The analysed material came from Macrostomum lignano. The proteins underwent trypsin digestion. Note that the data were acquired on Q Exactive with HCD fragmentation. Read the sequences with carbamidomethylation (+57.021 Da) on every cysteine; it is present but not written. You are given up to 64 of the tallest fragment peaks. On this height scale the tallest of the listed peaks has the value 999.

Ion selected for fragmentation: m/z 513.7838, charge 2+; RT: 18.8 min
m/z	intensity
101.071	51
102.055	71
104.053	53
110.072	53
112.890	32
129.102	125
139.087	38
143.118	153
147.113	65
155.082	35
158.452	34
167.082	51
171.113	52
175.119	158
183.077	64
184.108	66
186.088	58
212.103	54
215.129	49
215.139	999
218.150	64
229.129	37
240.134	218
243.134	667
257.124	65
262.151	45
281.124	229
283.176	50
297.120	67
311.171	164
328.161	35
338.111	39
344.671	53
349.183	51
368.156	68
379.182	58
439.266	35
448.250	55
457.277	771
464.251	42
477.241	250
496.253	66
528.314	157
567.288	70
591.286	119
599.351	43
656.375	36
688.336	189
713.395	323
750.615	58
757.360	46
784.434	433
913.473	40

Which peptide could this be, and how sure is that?
* IEAGGAAPAAAK	confident

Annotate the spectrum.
{"102.055": "imm(E)", "129.102": "y1-H2O", "147.113": "y1", "186.088": "internal-AGG", "215.139": "a2", "218.150": "y2", "240.134": "internal-AAP", "243.134": "b2", "257.124": "internal-AGGA", "311.171": "internal-AAPA", "457.277": "y5", "528.314": "y6", "599.351": "y7", "656.375": "y8", "713.395": "y9", "784.434": "y10", "913.473": "y11"}

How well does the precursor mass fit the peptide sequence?
Calculation gives m/z 513.7826, hence an error of +2.4 ppm.